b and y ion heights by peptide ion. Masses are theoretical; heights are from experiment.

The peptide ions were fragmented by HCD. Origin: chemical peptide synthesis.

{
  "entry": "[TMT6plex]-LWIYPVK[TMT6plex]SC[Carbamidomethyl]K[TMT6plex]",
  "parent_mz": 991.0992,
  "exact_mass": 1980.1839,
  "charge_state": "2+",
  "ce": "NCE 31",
  "ms2": [[343.254, 500, "b1"], [376.276, 90, "y1"], [529.334, 480, "b2"], [536.306, 40, "y2"], [588.862, 190, "y6++"], [623.338, 100, "y3"], [642.418, 620, "b3"], [670.394, 140, "y7++"], [679.934, 50, "b7++"], [726.936, 50, "y8++"], [805.481, 620, "b4"], [819.976, 290, "y9++"], [980.596, 160, "y4"], [1001.602, 80, "b6"], [1176.718, 1000, "y6"], [1339.781, 580, "y7"], [1452.865, 240, "y8"], [1638.944, 200, "y9"]]
}

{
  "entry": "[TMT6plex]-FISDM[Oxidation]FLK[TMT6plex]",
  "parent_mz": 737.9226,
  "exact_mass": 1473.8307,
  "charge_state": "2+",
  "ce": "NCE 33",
  "ms2": [[376.276, 558, "y1"], [377.239, 721, "b1"], [489.360, 163, "y2"], [490.323, 465, "b2"], [577.355, 163, "b3"], [636.428, 151, "y3"], [692.382, 1000, "b4"], [783.464, 209, "y4"], [839.417, 47, "b5"], [898.491, 35, "y5"], [985.523, 128, "y6"], [986.485, 81, "b6"], [1098.607, 81, "y7"], [1099.570, 81, "b7"]]
}

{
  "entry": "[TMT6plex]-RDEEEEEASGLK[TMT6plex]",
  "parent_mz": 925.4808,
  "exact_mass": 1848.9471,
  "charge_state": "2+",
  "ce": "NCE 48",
  "ms2": [[376.276, 1000, "y1"], [386.271, 810, "b1"], [489.360, 160, "y2"], [501.298, 510, "b2"], [509.238, 70, "b6++"], [546.381, 210, "y3"], [573.759, 100, "b7++"], [630.341, 160, "b3"], [633.413, 180, "y4"], [704.450, 120, "y5"], [759.383, 210, "b4"], [833.493, 50, "y6"], [888.426, 140, "b5"], [962.536, 20, "y7"], [1017.469, 140, "b6"], [1146.511, 100, "b7"], [1217.548, 20, "b8"], [1361.602, 50, "b10"]]
}

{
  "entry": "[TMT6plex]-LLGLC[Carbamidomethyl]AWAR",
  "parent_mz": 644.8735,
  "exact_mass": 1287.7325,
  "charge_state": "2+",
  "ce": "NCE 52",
  "ms2": [[175.119, 430, "y1"], [246.156, 100, "y2"], [343.254, 1000, "b1"], [432.235, 30, "y3"], [456.338, 150, "b2"], [503.272, 30, "y4"], [513.360, 420, "b3"], [626.444, 140, "b4"], [663.303, 10, "y5"], [786.474, 60, "b5"], [833.409, 20, "y7"], [946.493, 10, "y8"]]
}

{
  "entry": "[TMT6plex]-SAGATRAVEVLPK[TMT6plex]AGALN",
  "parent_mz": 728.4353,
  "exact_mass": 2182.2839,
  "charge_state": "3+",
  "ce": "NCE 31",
  "ms2": [[133.061, 125, "y1"], [246.145, 100, "y2"], [317.202, 125, "b1"], [387.227, 400, "b6++"], [388.239, 100, "b2"], [422.746, 75, "b7++"], [445.261, 50, "b3"], [450.279, 125, "y7++"], [472.280, 75, "b8++"], [506.821, 50, "y8++"], [516.298, 50, "b4"], [536.801, 775, "b9++"], [586.335, 475, "b10++"], [617.346, 50, "b5"], [642.877, 1000, "b11++"], [670.411, 50, "y11++"], [691.404, 50, "b12++"], [834.504, 25, "y14++"], [870.022, 75, "y15++"], [898.533, 125, "y16++"], [899.551, 575, "y7"], [905.551, 25, "b14++"], [934.052, 175, "y17++"], [1012.635, 125, "y8"], [1026.123, 50, "b17++"], [1111.704, 75, "y9"], [1171.663, 25, "b10"], [1240.746, 25, "y10"], [1284.747, 100, "b11"]]
}

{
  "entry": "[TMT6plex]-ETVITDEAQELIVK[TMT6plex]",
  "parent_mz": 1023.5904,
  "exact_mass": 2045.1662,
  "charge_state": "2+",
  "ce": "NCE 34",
  "ms2": [[359.213, 280, "b1"], [376.276, 1000, "y1"], [460.260, 300, "b2"], [475.344, 510, "y2"], [559.329, 590, "b3"], [588.428, 300, "y3"], [672.413, 460, "b4"], [701.512, 170, "y4"], [773.461, 200, "b5"], [830.555, 110, "y5"], [888.488, 360, "b6"], [958.613, 100, "y6"], [1017.530, 170, "b7"], [1029.651, 80, "y7"], [1088.567, 130, "b8"], [1158.693, 130, "y8"], [1216.626, 70, "b9"], [1273.720, 80, "y9"], [1345.668, 130, "b10"], [1374.768, 130, "y10"], [1458.753, 80, "b11"], [1487.852, 60, "y11"], [1571.837, 50, "b12"]]
}

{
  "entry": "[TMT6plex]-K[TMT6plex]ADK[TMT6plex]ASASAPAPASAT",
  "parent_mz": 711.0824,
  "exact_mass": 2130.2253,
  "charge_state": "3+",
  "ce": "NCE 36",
  "ms2": [[120.066, 137, "y1"], [191.103, 95, "y2"], [278.135, 42, "y3"], [349.172, 11, "y4"], [387.250, 74, "b3++"], [446.225, 295, "y5"], [565.879, 21, "b4++"], [587.428, 32, "b1"], [601.397, 42, "b5++"], [614.314, 21, "y7"], [644.913, 53, "b6++"], [680.432, 116, "b7++"], [723.948, 347, "b8++"], [759.466, 758, "b9++"], [773.492, 74, "b3"], [807.993, 179, "b10++"], [843.511, 1000, "b11++"], [892.038, 11, "b12++"], [927.556, 74, "b13++"], [971.072, 21, "b14++"]]
}

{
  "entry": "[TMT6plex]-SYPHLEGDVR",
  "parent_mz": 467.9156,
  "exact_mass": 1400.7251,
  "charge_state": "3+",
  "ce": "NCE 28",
  "ms2": [[175.119, 70, "y1"], [274.187, 1000, "y2"], [317.202, 20, "b1"], [357.692, 730, "b4++"], [413.214, 10, "y7++"], [414.234, 150, "b5++"], [446.236, 100, "y4"], [461.741, 20, "y8++"], [478.756, 160, "b6++"], [480.266, 570, "b2"], [507.266, 40, "b7++"], [564.780, 700, "b8++"], [575.278, 290, "y5"], [577.318, 110, "b3"], [614.314, 10, "b9++"], [688.362, 290, "y6"], [714.377, 110, "b4"], [825.421, 30, "y7"]]
}

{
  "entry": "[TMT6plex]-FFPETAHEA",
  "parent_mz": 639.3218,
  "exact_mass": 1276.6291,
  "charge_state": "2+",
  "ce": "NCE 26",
  "ms2": [[356.156, 180, "y3"], [377.239, 30, "b1"], [427.194, 20, "y4"], [524.307, 50, "b2"], [528.241, 40, "y5"], [530.277, 610, "b7++"], [594.798, 1000, "b8++"], [750.402, 70, "b4"], [754.337, 30, "y7"], [851.450, 70, "b5"], [901.405, 20, "y8"], [922.487, 440, "b6"], [1059.546, 30, "b7"]]
}